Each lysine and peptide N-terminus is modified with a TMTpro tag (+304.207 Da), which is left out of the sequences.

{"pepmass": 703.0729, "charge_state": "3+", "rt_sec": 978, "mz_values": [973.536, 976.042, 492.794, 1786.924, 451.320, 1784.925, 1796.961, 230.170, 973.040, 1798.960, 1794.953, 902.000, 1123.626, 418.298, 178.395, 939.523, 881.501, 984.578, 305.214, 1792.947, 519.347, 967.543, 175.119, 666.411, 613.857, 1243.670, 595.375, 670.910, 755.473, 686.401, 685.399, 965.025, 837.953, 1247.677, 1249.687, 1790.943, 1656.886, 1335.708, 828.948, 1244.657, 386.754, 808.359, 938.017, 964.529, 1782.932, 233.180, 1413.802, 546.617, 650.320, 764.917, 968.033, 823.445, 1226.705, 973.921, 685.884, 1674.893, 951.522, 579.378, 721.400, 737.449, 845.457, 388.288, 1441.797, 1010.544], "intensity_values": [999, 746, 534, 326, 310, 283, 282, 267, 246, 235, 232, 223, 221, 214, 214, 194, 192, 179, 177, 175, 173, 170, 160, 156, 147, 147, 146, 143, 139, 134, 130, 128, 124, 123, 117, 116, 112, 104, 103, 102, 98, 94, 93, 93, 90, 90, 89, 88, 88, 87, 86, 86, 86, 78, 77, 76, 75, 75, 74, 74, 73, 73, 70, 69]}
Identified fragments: cleaved tag = 305.214 | b4(2+) = 386.754 | b1 = 418.298 | y1 = 451.320 | b6(2+) = 492.794 | b2 = 519.347 | y2 = 579.378 | b8(2+) = 613.857 | y3 = 666.411 | b10(2+) = 685.884 | b11(2+) = 721.400 | y4 = 737.449 | b4-NH3 = 755.473 | b12(2+) = 764.917 | b13(2+) = 828.948 | y13(2+) = 845.457 | y6 = 881.501 | b6 = 984.578 | y7 = 1010.544 | y8 = 1123.626 | b8 = 1226.705 | y10 = 1335.708 | a11 = 1413.802 | b11 = 1441.797 | b13 = 1656.886
Top candidate: ITPRPDLEGSASQK 0.99
Chemical formula: C79[13C]14H157N21[15N]4O29 | Matched intensity: 33% | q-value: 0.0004 | From protein: F-actin capping regulator BSP1 (BSP1, Q06604) | Protein positions: 95-108 | Protein's organism: Saccharomyces cerevisiae | Measured neutral mass: 2106.197 Da | Residues the ladder does not order: P3-R4, P5-D6, G9-S10

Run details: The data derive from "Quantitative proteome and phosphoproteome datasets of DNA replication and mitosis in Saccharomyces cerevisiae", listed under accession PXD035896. The sample derives from Saccharomyces cerevisiae. Experimental condition: strain: W303; material: cells; genotype: wild type; medium: YEPD (yeast extract, peptone, glucose); method: TMT isobaric labelling. The protease here was trypsin. Which fragmentation method? HCD.